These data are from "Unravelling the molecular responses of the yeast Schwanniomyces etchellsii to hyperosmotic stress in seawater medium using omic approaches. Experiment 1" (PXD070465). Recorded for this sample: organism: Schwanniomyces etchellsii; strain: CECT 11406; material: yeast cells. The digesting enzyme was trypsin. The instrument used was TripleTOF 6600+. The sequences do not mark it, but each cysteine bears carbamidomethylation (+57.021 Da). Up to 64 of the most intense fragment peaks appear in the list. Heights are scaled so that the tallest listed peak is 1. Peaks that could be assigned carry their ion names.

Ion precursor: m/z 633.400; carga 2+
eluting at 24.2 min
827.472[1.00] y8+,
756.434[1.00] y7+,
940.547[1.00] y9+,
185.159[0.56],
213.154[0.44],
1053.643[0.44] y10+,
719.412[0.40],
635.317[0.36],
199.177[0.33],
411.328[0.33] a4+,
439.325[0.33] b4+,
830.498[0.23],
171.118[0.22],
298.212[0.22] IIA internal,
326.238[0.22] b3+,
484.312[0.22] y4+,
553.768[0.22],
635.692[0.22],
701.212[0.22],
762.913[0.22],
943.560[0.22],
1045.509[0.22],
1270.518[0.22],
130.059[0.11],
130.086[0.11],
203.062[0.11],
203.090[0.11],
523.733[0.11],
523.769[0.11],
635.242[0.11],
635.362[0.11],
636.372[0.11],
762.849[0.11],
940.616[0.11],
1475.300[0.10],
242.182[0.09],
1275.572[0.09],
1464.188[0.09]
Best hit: LVIIAGNTPVLR
How sure: good, 90%
Other possibilities: none close
Modifications: none
Molecular formula: C58H104N16O15
Calculated mass: 1264.7867 Da
Share of listed intensity explained: 46%
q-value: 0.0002
Order not shown by the fragments: L1-V2, G6-T8, P9-R12